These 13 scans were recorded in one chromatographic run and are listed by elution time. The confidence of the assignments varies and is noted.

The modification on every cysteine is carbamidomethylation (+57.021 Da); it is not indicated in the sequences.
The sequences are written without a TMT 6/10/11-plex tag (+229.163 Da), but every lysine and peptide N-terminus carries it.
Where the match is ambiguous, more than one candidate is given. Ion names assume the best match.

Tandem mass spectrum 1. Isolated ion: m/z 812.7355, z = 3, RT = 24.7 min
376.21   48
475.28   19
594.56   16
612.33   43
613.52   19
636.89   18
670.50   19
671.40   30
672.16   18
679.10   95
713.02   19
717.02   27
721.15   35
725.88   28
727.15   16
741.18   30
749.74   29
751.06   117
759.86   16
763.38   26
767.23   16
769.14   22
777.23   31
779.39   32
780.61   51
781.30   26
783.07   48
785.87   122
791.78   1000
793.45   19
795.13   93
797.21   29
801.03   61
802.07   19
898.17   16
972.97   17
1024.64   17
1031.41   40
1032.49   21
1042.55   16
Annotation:
m/z 376.21: y1+
m/z 612.33: y3+
m/z 613.52: y3+ isotope
m/z 791.78: b13++
Sequences that fit:
1. SQVN[Ammonia-loss]GEAGSYEM[Oxidation]TNQHVK | 0.20
2. SQVNGEAGSYEM[Oxidation]TN[Ammonia-loss]QHVK | 0.05
3. SQ[Ammonia-loss]VNGEAGSYEM[Oxidation]TNQHVK | 0.05
Positional isomers that this scan does not fully resolve.
Neutral mass: 2435.185 Da

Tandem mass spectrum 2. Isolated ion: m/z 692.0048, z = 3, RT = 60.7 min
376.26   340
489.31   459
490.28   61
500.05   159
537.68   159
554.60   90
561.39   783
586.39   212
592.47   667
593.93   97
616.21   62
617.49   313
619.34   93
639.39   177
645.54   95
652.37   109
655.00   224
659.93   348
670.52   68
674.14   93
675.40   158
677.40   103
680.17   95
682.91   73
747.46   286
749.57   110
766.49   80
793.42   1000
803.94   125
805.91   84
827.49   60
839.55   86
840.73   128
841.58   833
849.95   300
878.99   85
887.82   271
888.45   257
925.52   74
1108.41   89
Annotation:
m/z 376.26: y1+
m/z 489.31: y2+
m/z 490.28: y2+ isotope
m/z 554.60: b8++
m/z 619.34: y9++ or b9++
m/z 652.37: y3+
m/z 655.00: b10++
m/z 766.49: y4+
m/z 793.42: b12++
m/z 840.73: b13-H2O++
m/z 849.95: b13++
m/z 1108.41: b8+
Sequences that fit:
1. Q[Deamidated]CCGTDGVEANYIK | 0.95
Modifications: deamidation on Q1 | Share of listed intensity explained: 33% | Cleavages seen: 5 of 13 | From protein: Splicing factor 3B subunit 1 (SF3B1, O75533) | Position in protein: 794-807 | Neutral mass: 2072.993 Da

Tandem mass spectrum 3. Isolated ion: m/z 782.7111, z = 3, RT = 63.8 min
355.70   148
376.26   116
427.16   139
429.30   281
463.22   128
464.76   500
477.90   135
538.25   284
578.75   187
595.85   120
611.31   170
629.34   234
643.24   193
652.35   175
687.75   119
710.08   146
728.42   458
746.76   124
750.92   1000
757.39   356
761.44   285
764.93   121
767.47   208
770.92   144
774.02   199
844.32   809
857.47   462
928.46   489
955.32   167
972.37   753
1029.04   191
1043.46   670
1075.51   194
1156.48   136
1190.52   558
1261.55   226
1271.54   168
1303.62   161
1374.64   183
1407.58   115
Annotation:
m/z 427.16: y3+
m/z 429.30: b6++
m/z 464.76: b7++
m/z 538.25: y4-H2O+ or b8++
m/z 578.75: y10++
m/z 595.85: b9++
m/z 611.31: b4-H2O+
m/z 629.34: b4+
m/z 643.24: y5+
m/z 652.35: b10++
m/z 687.75: b11++
m/z 710.08: y12++
m/z 728.42: b5+
m/z 757.39: y6+
m/z 844.32: y7+
m/z 857.47: b6+
m/z 928.46: b7+
m/z 955.32: y8-NH3+
m/z 972.37: y8+
m/z 1029.04: b17++
m/z 1043.46: y9+
m/z 1075.51: b8+
m/z 1156.48: y10+
m/z 1190.52: b9+
m/z 1271.54: y11+
m/z 1303.62: b10+
m/z 1374.64: b11+
Sequences that fit:
1. NPSTVEAFDLAQSNSEHS[Formyl]R | 0.85
Modifications: formylation on S18 | Share of listed intensity explained: 74% | Cleavages seen: 13 of 18 | From protein: Phosphoribosylformylglycinamidine synthase (PFAS, O15067) | Position in protein: 213-231 | Neutral mass: 2345.111 Da

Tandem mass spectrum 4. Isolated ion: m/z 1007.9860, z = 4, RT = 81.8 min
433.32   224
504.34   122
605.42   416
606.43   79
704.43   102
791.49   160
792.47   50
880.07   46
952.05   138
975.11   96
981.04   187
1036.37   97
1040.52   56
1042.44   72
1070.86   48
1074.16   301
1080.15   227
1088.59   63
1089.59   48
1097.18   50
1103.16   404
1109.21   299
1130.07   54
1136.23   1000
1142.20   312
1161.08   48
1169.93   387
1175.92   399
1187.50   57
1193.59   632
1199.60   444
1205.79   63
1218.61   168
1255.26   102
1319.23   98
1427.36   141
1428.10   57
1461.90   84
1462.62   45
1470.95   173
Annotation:
m/z 433.32: y2+
m/z 504.34: y3+
m/z 605.42: y4+
m/z 606.43: y4+ isotope
m/z 704.43: y5+
m/z 791.49: y6+
m/z 792.47: y6+ isotope
m/z 880.07: b21+++
m/z 952.05: b23+++
m/z 975.11: b24-H2O+++ or b24-NH3+++
m/z 981.04: b24+++
m/z 1040.52: b7+
m/z 1042.44: b26+++
m/z 1080.15: b27+++
m/z 1088.59: y9+
m/z 1089.59: y9+ isotope
m/z 1109.21: b28+++
m/z 1142.20: b29+++
m/z 1175.92: b30+++ or y10+
m/z 1199.60: b31+++
m/z 1205.79: b19++
m/z 1255.26: b20++
m/z 1319.23: b21++
m/z 1427.36: b23++
m/z 1461.90: b24-H2O++
m/z 1470.95: b24++
Sequences that fit:
1. ESQHTVEPLGSSPCCHQMDVQTDSPSLSVTAGK at M+1 | 0.90
Modifications: only the fixed ones | Share of listed intensity explained: 56% | Cleavages seen: 12 of 32 | From protein: Consortin (CNST, Q6PJW8) | Position in protein: 325-357 | Neutral mass: 4027.915 Da (M+1 peak)

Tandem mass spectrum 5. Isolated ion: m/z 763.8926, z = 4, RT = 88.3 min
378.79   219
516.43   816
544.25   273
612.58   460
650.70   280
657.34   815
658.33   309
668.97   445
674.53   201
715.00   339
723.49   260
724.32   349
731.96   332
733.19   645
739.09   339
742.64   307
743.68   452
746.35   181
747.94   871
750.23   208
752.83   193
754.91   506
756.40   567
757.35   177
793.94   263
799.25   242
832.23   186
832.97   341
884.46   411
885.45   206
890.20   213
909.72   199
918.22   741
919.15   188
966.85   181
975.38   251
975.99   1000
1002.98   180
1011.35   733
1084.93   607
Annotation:
m/z 378.79: b5++
m/z 516.43: a3+ or b7++
m/z 544.25: b3+
m/z 657.34: b4+
m/z 658.33: b4+ isotope
m/z 756.40: b5+
m/z 757.35: b5+ isotope
m/z 832.97: y13++
m/z 884.46: b6+
m/z 885.45: b6+ isotope
m/z 890.20: y14++
m/z 975.99: y16++
m/z 1011.35: y17++
m/z 1084.93: y18++
Sequences that fit:
1. ENALVQM[Oxidation]ADGNQAQLAMSHLN[Deamidated]GHK | 0.35
2. ENALVQM[Oxidation]ADGNQAQLAMSHLNGHK at M+1 | 0.30
3. ENALVQM[Oxidation]ADGNQAQ[Deamidated]LAMSHLNGHK | 0.10
4. ENALVQM[Oxidation]ADGN[Deamidated]QAQLAMSHLNGHK | 0.05
Neutral mass: 3051.541 Da

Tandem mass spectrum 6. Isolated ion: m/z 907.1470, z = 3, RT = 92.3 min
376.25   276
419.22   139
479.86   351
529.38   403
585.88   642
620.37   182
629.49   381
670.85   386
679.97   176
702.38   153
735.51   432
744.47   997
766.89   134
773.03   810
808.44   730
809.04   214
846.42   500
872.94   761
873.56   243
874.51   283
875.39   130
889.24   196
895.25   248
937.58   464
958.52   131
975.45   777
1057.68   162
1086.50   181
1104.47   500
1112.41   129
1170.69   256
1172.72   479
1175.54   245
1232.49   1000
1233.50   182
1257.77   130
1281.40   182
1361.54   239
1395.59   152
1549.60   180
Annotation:
m/z 376.25: y1+
m/z 479.86: b4++
m/z 529.38: b5++
m/z 585.88: b6++
m/z 620.37: b7-H2O++
m/z 629.49: b7++
m/z 679.97: b8++
m/z 735.51: b9-H2O++
m/z 744.47: b9++
m/z 773.03: b10++
m/z 808.44: b11++
m/z 846.42: y6+
m/z 872.94: b12++
m/z 937.58: b13++
m/z 958.52: b4+
m/z 975.45: y7+
m/z 1057.68: b5+
m/z 1086.50: y8-H2O+
m/z 1104.47: y8+
m/z 1170.69: b6+
m/z 1172.72: b18++
m/z 1175.54: y9+
m/z 1232.49: y10+
m/z 1233.50: y10+ isotope
m/z 1257.77: b7+
m/z 1361.54: y11+
m/z 1549.60: y13+
Sequences that fit:
1. KLEEVLSTEGAEEN[Ammonia-loss]GNSDK | 0.35
2. KLEEVLSTEGAEENGN[Ammonia-loss]SDK | 0.35
Positional isomers that this scan does not fully resolve.
Neutral mass: 2718.419 Da

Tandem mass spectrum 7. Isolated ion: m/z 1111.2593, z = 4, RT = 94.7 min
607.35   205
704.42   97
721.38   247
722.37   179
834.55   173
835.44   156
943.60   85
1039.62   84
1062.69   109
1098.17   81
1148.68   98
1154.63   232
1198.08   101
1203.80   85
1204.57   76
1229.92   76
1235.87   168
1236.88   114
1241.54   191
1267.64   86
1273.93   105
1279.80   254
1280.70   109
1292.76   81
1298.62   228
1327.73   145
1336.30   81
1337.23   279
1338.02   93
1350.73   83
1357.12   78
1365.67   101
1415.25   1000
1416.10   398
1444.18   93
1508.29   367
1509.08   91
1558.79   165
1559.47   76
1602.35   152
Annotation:
m/z 607.35: y4+
m/z 704.42: y5-NH3+
m/z 721.38: y5+
m/z 834.55: y6+
m/z 1148.68: b8+
m/z 1154.63: b18++
m/z 1279.80: b20++
m/z 1337.23: b21++
m/z 1365.67: b22++
m/z 1415.25: b23++
m/z 1508.29: b25++
m/z 1558.79: b26++
m/z 1602.35: b27++
Sequences that fit:
1. SQQVNNFTSNDVDM[Oxidation]ETDHYSN[Deamidated]GVGETSSNGFLNGSSK | 0.45
2. SQQVNNFTSNDVDM[Oxidation]ETDHYSNGVGETSSNGFLN[Deamidated]GSSK | 0.15
3. SQQVNNFTSN[Deamidated]DVDM[Oxidation]ETDHYSNGVGETSSNGFLNGSSK | 0.10
Positional isomers that this scan does not fully resolve.
Neutral mass: 4441.008 Da

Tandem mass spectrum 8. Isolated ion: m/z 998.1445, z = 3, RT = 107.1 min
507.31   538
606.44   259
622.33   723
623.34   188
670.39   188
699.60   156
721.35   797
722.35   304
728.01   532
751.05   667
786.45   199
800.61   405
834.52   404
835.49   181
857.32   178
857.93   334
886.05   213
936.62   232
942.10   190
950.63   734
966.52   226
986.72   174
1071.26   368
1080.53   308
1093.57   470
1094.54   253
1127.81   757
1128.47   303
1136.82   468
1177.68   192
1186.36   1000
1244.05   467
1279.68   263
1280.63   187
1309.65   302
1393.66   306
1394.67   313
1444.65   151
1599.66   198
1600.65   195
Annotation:
m/z 507.31: y2+
m/z 622.33: y3+
m/z 623.34: y3+ isotope
m/z 721.35: y4+
m/z 722.35: y4+ isotope
m/z 751.05: b10++
m/z 800.61: b11++
m/z 834.52: y5+
m/z 835.49: y5+ isotope
m/z 857.32: b12++
m/z 886.05: b13++
m/z 950.63: b14++
m/z 1093.57: y8+
m/z 1094.54: y8+ isotope
m/z 1128.47: b7+
m/z 1136.82: b18++
m/z 1186.36: b19++
m/z 1244.05: b20++
m/z 1279.68: y10+
m/z 1280.63: y10+ isotope
m/z 1393.66: y11+
m/z 1394.67: y11+ isotope
m/z 1599.66: b11+
m/z 1600.65: b11+ isotope
Sequences that fit:
1. HTQENCET[Formyl]WGVNGETGTLVDMK | 0.55
2. HT[Formyl]QENCETWGVNGETGTLVDMK | 0.30
Positional isomers that this scan does not fully resolve.
From protein: T-complex protein 1 subunit gamma (CCT3, P49368) | Position in protein: 470-491 | Neutral mass: 2991.412 Da

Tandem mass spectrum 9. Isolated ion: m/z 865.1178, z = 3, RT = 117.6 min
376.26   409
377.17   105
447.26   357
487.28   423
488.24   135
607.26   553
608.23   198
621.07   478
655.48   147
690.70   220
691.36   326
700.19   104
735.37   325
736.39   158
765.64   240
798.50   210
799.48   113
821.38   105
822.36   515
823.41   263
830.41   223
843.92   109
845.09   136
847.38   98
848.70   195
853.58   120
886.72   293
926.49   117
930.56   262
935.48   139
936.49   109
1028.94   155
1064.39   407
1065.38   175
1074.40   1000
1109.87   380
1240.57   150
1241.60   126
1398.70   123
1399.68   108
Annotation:
m/z 376.26: y1+
m/z 377.17: y1+ isotope
m/z 447.26: y2+
m/z 487.28: b3+
m/z 488.24: b3+ isotope
m/z 607.26: y3+
m/z 608.23: y3+ isotope
m/z 621.07: b10++
m/z 655.48: b11-H2O++
m/z 700.19: b12++
m/z 735.37: y4+
m/z 736.39: y4+ isotope
m/z 765.64: b13++
m/z 798.50: b6+
m/z 799.48: b6+ isotope
m/z 821.38: b14-H2O++ or b14-NH3++
m/z 822.36: y5+
m/z 823.41: y5+ isotope
m/z 830.41: b14++
m/z 886.72: b15++
m/z 926.49: b7+
m/z 935.48: y6+
m/z 1064.39: y7+
m/z 1065.38: y7+ isotope
m/z 1074.40: b18++
m/z 1109.87: b19++
m/z 1240.57: b10+
m/z 1241.60: b10+ isotope
m/z 1398.70: b12+
m/z 1399.68: b12+ isotope
Sequences that fit:
1. ASVPTIQDQASAMQ[Deamidated]LSQCAK | 0.75
2. ASVPTIQDQ[Deamidated]ASAMQLSQCAK | 0.15
Positional isomers that this scan does not fully resolve.
From protein: Talin-1 (TLN1, Q9Y490) | Position in protein: 1006-1025 | Neutral mass: 2592.332 Da

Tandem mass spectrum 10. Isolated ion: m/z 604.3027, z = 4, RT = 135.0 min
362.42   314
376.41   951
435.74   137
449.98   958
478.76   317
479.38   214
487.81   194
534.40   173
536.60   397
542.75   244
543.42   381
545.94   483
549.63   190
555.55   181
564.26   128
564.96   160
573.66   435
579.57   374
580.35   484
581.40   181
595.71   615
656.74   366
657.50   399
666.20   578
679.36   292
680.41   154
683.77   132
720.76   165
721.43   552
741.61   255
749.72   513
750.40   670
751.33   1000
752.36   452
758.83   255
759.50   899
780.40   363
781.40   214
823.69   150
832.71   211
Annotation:
m/z 376.41: b4++
m/z 449.98: b5++
m/z 487.81: y8++
m/z 542.75: b6++
m/z 555.55: y13+++
m/z 579.57: b12+++
m/z 580.35: y4+
m/z 581.40: y4+ isotope
m/z 666.20: y11++
m/z 679.36: y5+
m/z 680.41: y5+ isotope
m/z 720.76: b9++
m/z 749.72: b10++
m/z 751.33: b4+
m/z 752.36: b4+ isotope
m/z 758.83: y12++
m/z 780.40: y6+
m/z 781.40: y6+ isotope
m/z 832.71: y13++
Sequences that fit:
1. TWD[Dehydrated]HFWLNEGHTVYLER | 0.50
2. T[Dehydrated]WDHFWLNEGHTVYLER | 0.35
Positional isomers that this scan does not fully resolve.
From protein: Leukotriene A-4 hydrolase (LTA4H, P09960) | Position in protein: 311-327 | Neutral mass: 2413.182 Da

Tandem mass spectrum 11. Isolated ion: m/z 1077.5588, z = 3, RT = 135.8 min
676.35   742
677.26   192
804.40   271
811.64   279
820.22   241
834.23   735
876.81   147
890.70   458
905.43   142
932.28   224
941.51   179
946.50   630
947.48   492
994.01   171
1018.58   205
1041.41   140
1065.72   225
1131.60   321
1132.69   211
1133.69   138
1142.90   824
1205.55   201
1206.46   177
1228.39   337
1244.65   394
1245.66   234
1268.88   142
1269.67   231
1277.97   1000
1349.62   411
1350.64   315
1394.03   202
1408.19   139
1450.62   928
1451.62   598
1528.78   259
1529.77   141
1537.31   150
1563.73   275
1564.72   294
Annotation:
m/z 676.35: y5+
m/z 677.26: y5+ isotope
m/z 804.40: b6+
m/z 834.23: b14++
m/z 890.70: b15++
m/z 905.43: b7+
m/z 941.51: b16++
m/z 946.50: y8+
m/z 1018.58: b8+
m/z 1131.60: b9+
m/z 1132.69: b9+ isotope
m/z 1142.90: b21++
m/z 1205.55: y11+
m/z 1206.46: y11+ isotope
m/z 1228.39: b23++
m/z 1244.65: b10+
m/z 1245.66: b10+ isotope
m/z 1277.97: b24++
m/z 1349.62: y13+
m/z 1350.64: y13+ isotope
m/z 1394.03: y27++
m/z 1408.19: b26++
m/z 1450.62: y14+
m/z 1451.62: y14+ isotope
m/z 1528.78: b28++
m/z 1563.73: y15+
m/z 1564.72: y15+ isotope
Sequences that fit:
1. TLGSTDTILIGNNHITGSGSN[Deamidated]GNVPYLQR at M+1 | 0.90
Modifications: deamidation on N21 | Share of listed intensity explained: 80% | Cleavages seen: 15 of 28 | From protein: Lysine-specific demethylase 6A (KDM6A, O15550) | Position in protein: 584-612 | Neutral mass: 3229.655 Da (M+1 peak)

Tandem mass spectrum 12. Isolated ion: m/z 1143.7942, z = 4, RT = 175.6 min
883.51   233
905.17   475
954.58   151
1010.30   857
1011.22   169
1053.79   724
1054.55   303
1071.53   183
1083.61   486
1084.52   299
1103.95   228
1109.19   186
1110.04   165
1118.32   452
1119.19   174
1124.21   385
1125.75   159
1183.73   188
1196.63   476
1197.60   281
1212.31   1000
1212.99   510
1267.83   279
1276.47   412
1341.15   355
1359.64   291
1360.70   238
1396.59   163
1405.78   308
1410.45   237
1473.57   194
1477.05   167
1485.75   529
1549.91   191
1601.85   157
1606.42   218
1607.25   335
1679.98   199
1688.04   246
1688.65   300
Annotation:
m/z 883.51: b6+
m/z 905.17: y15++
m/z 954.58: b7+
m/z 1053.79: y18++
m/z 1083.61: b8+
m/z 1084.52: b8+ isotope
m/z 1109.19: y19-H2O++
m/z 1118.32: y19++
m/z 1125.75: y28+++
m/z 1183.73: y20++
m/z 1196.63: b9+
m/z 1197.60: b9+ isotope
m/z 1212.31: y21++
m/z 1276.47: b20++ or y22++
m/z 1359.64: b10+
m/z 1360.70: b10+ isotope
m/z 1396.59: y11+
m/z 1473.57: b11+
m/z 1601.85: b12+
m/z 1606.42: y27++
m/z 1688.04: y28++
Sequences that fit:
1. IPQDSIAEIYNQCEEQGMESPLPAEDDNAIREHLCIR at M+2 | 0.70
2. IPQDSIAEIYNQCEEQGMESPLPAEDDN[Deamidated]AIREHLCIR at M+1 | 0.10
3. IPQDSIAEIYNQCEEQ[Deamidated]GMESPLPAEDDNAIREHLCIR at M+1 | 0.05
The extra dalton could be deamidation or an isotope peak.
From protein: Nuclear pore complex protein Nup107 (NUP107, P57740) | Position in protein: 715-751 | Neutral mass: 4571.148 Da (M+2 peak)

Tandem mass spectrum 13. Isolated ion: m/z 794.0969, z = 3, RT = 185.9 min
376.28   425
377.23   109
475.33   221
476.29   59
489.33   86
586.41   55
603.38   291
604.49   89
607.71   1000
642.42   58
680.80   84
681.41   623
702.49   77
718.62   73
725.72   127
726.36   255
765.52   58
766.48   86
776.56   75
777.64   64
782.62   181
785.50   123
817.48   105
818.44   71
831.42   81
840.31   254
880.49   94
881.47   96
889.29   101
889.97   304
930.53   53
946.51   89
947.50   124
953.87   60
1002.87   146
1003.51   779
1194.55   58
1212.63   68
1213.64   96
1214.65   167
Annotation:
m/z 376.28: y1+
m/z 475.33: y2+
m/z 476.29: y2+ isotope
m/z 489.33: b6++
m/z 603.38: y3+
m/z 604.49: y3+ isotope
m/z 725.72: b10++
m/z 765.52: b4+
m/z 782.62: b11++
m/z 817.48: y5+
m/z 818.44: y5+ isotope
m/z 840.31: b12++
m/z 880.49: b5+
m/z 889.29: b13++
m/z 930.53: y6+
m/z 1002.87: b15++ or y15++
Sequences that fit:
1. FFLQDPQSQ[Deamidated]ELDVQVK | 0.35
2. FFLQDPQ[Deamidated]SQELDVQVK | 0.35
3. FFLQ[Deamidated]DPQSQELDVQVK | 0.20
Positional isomers that this scan does not fully resolve.
From protein: Extended synaptotagmin-1 (ESYT1, Q9BSJ8) | Position in protein: 531-546 | Neutral mass: 2379.269 Da

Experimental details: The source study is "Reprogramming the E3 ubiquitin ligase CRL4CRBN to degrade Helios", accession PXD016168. Sample from Homo sapiens. Recorded for this sample: run type: fraction series; strain: Jurkat; material: cells; health: T-cell acute lymphoblastic leukemia cell line; time: 4 hours; tmt channels: vehicle (DMSO) x3, ALV1 1 µM, ALV2 1 µM; fraction: 5. Cleavage enzyme: trypsin. Fragmentation: CID; instrument: Orbitrap Fusion Lumos. Fragment tolerance: 0.5 m/z.